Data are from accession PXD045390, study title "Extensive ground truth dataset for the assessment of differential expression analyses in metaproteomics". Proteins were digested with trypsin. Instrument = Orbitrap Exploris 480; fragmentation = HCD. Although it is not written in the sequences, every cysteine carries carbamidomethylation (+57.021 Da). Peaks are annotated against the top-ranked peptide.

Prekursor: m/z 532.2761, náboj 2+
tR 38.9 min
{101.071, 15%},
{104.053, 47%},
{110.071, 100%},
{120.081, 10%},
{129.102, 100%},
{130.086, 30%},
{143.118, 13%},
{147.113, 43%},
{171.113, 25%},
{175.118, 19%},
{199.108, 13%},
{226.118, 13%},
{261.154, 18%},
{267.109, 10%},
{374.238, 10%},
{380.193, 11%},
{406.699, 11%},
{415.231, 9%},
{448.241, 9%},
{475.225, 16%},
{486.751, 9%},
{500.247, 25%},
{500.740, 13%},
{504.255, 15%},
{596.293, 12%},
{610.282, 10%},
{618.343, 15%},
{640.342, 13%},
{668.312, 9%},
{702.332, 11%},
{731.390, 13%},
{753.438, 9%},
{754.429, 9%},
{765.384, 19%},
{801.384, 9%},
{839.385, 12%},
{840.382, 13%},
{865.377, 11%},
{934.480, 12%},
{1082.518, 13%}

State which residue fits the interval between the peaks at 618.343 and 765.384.
Measured gap 147.041 versus residue mass 147.035: a match to methionine (M) with oxidation.

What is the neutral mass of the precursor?
(m/z − 1.00728) × 2 = 1062.538 Da.

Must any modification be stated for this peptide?
Yes, as follows: oxidation on M4.

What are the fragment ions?
y1 147.113
y4 448.241
y6 618.343
y7 765.384
b2 171.113
y1-H2O 129.102
y1-NH3 130.086
a2 143.118
Imm-Q 101.071
Imm-M 104.053

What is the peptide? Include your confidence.
VAQM[Oxidation]GLATEK 0.99

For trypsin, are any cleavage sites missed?
Count: 0.